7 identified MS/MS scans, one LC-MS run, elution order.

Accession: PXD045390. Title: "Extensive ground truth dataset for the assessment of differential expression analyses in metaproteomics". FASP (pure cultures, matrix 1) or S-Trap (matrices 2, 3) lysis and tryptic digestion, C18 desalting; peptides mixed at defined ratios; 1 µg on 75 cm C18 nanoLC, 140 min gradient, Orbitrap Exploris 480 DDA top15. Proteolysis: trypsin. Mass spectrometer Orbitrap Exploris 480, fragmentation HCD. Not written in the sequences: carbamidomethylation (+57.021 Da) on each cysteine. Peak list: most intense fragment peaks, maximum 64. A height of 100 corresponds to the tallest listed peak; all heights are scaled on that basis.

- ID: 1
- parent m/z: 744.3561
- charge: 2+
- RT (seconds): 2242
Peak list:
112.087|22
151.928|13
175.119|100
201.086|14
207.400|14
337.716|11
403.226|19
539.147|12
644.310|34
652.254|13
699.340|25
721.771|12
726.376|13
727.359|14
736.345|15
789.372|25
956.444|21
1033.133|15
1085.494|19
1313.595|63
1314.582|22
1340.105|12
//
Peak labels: 175.119 [y(1) +R] | 403.226 [y(3) +LD] | 789.372 [y(6) +QEE] | 644.310 [y(10)++] | 201.086 [b(2) +AE] | 699.340 [b(6)] | 956.444 [b(8) +QE] | 1085.494 [b(9) +E] | 1313.595 [b(11) +LD] | 112.087 [immonium R-NH3]
Candidates:
1) AEVQRDQEELDR (confidence 90%)
Error: -2.4 ppm
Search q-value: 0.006
Stretches of unproven order: A1-E2, V3-D6, Q7-E8, L10-D11

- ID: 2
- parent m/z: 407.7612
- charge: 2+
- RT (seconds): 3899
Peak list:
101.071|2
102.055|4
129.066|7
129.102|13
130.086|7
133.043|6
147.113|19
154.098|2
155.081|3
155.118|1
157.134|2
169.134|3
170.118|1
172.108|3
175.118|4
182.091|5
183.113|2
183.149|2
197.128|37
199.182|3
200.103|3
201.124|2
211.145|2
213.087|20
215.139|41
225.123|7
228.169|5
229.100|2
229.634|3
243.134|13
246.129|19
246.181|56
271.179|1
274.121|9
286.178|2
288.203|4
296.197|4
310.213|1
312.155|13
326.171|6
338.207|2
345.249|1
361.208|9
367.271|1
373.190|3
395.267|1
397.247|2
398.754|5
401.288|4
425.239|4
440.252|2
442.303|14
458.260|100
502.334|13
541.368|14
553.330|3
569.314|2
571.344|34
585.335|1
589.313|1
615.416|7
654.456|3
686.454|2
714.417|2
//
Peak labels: 175.118 [y(1) +R] | 288.203 [y(2) +L] | 401.288 [y(3) +L] | 502.334 [y(4) +T] | 615.416 [y(5) +I] | 686.454 [y(6) +A] | 200.103 [b(2) +QA] | 271.179 [y(2)-NH3] | 182.091 [b(2)-H2O] | 101.071 [a(1)] | 172.108 [a(2)] | 398.754 [parent-H2O++]
Candidates:
1) QAITLLR (confidence 90%)
Error: +0.7 ppm
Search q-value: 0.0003
Stretches of unproven order: none

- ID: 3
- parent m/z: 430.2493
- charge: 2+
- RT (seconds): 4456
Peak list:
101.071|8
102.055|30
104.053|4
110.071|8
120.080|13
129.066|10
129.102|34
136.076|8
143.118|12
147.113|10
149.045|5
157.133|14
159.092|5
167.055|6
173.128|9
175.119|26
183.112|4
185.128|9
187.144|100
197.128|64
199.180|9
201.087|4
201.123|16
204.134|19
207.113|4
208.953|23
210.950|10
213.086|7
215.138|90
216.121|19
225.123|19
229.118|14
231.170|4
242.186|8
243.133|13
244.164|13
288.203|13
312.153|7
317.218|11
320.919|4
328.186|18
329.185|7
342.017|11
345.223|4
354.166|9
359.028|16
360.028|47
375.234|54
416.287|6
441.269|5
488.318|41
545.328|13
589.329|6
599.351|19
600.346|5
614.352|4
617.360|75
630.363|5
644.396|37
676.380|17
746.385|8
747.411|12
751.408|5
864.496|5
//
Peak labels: 175.119 [y(1) +R] | 288.203 [y(2) +L] | 375.234 [y(3) +S] | 488.318 [y(4) +L] | 617.360 [y(5) +E] | 243.133 [b(2) +EI] | 599.351 [y(5)-H2O] | 225.123 [b(2)-H2O] | 354.166 [b(3)-H2O] | 102.055 [a(1)] | 215.138 [a(2)]
Candidates:
1) EIELSLR (confidence 98%)
Error: +3.4 ppm
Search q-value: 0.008
Stretches of unproven order: E1-I2

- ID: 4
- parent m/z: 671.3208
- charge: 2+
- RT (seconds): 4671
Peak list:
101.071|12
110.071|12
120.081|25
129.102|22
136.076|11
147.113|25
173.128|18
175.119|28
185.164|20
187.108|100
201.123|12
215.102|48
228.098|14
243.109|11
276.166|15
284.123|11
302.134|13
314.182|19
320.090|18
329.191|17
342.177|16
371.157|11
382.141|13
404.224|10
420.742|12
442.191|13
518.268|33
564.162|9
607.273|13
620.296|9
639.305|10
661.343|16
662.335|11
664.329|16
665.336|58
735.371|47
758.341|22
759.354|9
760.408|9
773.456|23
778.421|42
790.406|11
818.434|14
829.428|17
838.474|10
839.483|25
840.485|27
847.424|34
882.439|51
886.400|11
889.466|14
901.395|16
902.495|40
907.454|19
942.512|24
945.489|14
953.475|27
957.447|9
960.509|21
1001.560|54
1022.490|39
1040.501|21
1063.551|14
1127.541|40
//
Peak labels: 147.113 [y(1) +K] | 664.329 [y(5)] | 735.371 [y(6) +A] | 882.439 [y(7) +F] | 953.475 [y(8) +A] | 1040.501 [y(9) +S] | 1127.541 [y(10) +S] | 215.102 [b(2) +DV] | 302.134 [b(3) +S] | 607.273 [b(6) +SAF] | 129.102 [y(1)-H2O] | 818.434 [y(7)-CH4SO] | 1022.490 [y(9)-H2O] | 284.123 [b(3)-H2O] | 371.157 [b(4)-H2O] | 442.191 [b(5)-H2O] | 187.108 [a(2)] | 101.071 [immonium Q] | 120.081 [immonium F]
Candidates:
1) DVSSAFAM[Oxidation]EQIK (confidence 99%)
Error: -0.9 ppm
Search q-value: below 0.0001
Stretches of unproven order: D1-V2, M8-I11
Likely interfering peptide: GAGGVVESGELVIR/2 at m/z 671.87, with 175.119 [y(1)] | 243.109 [b(4)] | 342.177 [b(5)] | 773.456 [y(7)] | 902.495 [y(8)] | 1001.560 [y(9)]

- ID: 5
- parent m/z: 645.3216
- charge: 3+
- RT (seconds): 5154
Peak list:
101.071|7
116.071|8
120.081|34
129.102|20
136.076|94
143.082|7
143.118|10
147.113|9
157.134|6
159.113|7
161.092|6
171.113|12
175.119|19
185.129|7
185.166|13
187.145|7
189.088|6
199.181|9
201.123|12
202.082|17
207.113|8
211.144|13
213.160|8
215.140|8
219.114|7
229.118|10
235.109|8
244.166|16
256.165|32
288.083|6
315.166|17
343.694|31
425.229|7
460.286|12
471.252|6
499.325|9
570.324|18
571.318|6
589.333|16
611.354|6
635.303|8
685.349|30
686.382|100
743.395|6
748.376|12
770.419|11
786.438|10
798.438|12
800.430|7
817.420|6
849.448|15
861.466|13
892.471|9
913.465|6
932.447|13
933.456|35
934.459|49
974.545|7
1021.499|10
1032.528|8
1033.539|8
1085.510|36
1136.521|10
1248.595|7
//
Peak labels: 175.119 [y(1) +R] | 460.286 [y(4) +TLA] | 589.333 [y(5) +E] | 686.382 [y(6) +P] | 343.694 [y(6)++] | 849.448 [y(7) +Y] | 425.229 [y(7)++] | 1021.499 [y(9) +GD] | 1136.521 [y(10) +D] | 817.420 [y(15)++] | 471.252 [b(5)] | 570.324 [b(6) +V] | 685.349 [b(7) +D] | 798.438 [b(8) +I] | 913.465 [b(9) +D] | 1085.510 [b(11) +GD] | 1248.595 [b(12) +Y] | 571.318 [y(5)-H2O] | 143.118 [internal-VA-CO] | 157.134 [internal-LA-CO] | 171.113 [internal-VA] | 185.129 [internal-LA] | 187.145 [internal-TL-CO] | 201.123 [internal-DI-CO] | 215.140 [internal-TL] | 229.118 [internal-DI] | 288.083 [internal-DGD] | 136.076 [immonium Y]
Candidates:
1) KDGVAVDIDGDYPETLAR (confidence 99%)
Error: +0.0 ppm
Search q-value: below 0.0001
Stretches of unproven order: K1-G3, V4-A5, G10-D11, T15-A17

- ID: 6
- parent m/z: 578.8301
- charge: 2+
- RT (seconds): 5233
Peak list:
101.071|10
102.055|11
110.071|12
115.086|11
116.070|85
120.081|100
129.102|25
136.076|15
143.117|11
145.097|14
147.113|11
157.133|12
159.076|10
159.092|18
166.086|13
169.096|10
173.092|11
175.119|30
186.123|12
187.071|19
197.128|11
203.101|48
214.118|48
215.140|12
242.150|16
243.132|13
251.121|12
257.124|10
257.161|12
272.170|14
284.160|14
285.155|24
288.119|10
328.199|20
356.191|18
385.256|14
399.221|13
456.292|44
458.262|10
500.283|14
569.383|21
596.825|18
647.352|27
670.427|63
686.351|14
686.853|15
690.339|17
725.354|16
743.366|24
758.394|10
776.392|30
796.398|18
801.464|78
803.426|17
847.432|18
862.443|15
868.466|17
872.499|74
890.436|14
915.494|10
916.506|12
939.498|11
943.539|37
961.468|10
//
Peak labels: 175.119 [y(1) +R] | 456.292 [y(4) +PIA] | 670.427 [y(6) +TL] | 801.464 [y(7) +M] | 872.499 [y(8) +A] | 943.539 [y(9) +A] | 214.118 [b(3) +GGV] | 285.155 [b(4) +A] | 356.191 [b(5) +A] | 186.123 [a(3)] | 257.161 [a(4)] | 328.199 [a(5)] | 242.150 [internal-VAA]
Candidates:
1) GGVAAMTLPIAR (confidence 99%)
Error: +1.9 ppm
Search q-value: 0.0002
Stretches of unproven order: G1-V3, T7-L8, P9-A11

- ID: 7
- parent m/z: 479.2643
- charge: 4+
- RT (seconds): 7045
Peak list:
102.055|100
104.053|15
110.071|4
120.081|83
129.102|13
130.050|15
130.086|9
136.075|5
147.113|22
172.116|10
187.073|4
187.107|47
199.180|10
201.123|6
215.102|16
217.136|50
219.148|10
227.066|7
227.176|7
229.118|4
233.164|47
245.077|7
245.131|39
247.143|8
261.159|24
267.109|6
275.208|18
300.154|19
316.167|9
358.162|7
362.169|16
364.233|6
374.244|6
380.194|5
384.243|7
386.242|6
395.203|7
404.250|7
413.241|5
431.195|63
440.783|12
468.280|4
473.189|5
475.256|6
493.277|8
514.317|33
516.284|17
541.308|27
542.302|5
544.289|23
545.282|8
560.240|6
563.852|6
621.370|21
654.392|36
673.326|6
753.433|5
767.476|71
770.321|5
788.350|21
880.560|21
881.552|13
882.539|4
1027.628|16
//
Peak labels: 147.113 [y(1) +K] | 275.208 [y(2) +K] | 404.250 [y(3) +E] | 541.308 [y(4) +H] | 654.392 [y(5) +L] | 767.476 [y(6) +L] | 384.243 [y(6)++] | 880.560 [y(7) +I] | 440.783 [y(7)++] | 1027.628 [y(8) +F] | 514.317 [y(8)++] | 563.852 [y(9)++ +V] | 621.370 [y(10)++ +D] | 245.131 [b(2) +MI] | 316.167 [b(3) +A] | 431.195 [b(4) +D] | 673.326 [b(6) +LE] | 788.350 [b(7) +D] | 129.102 [y(1)-H2O] | 130.086 [y(1)-NH3] | 386.242 [y(3)-H2O] | 217.136 [a(2)] | 187.107 [internal-DV-CO] | 199.180 [internal-IL-CO] | 201.123 [internal-DL-CO] | 215.102 [internal-DV] | 219.148 [internal-VF-CO] | 227.066 [internal-ED-H2O] | 227.176 [internal-IL] | 229.118 [internal-DL] | 233.164 [internal-FI-CO] | 245.077 [internal-ED] | 247.143 [internal-VF] | 261.159 [internal-FI] | 267.109 [internal-HE] | 300.154 [internal-IAD] | 358.162 [internal-DLE] | 362.169 [internal-DVF] | 364.233 [internal-LLH] | 374.244 [internal-FIL] | 380.194 [internal-LHE] | 395.203 [internal-HEK] | 413.241 [internal-IADL] | 473.189 [internal-DLED] | 475.256 [internal-DVFI] | 493.277 [internal-LLHE] | 102.055 [immonium E] | 104.053 [immonium M] | 110.071 [immonium H] | 120.081 [immonium F]
Candidates:
1) MIADLEDVFILLHEKK (confidence 99%)
Error: -2.7 ppm
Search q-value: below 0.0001
Stretches of unproven order: M1-I2, L5-E6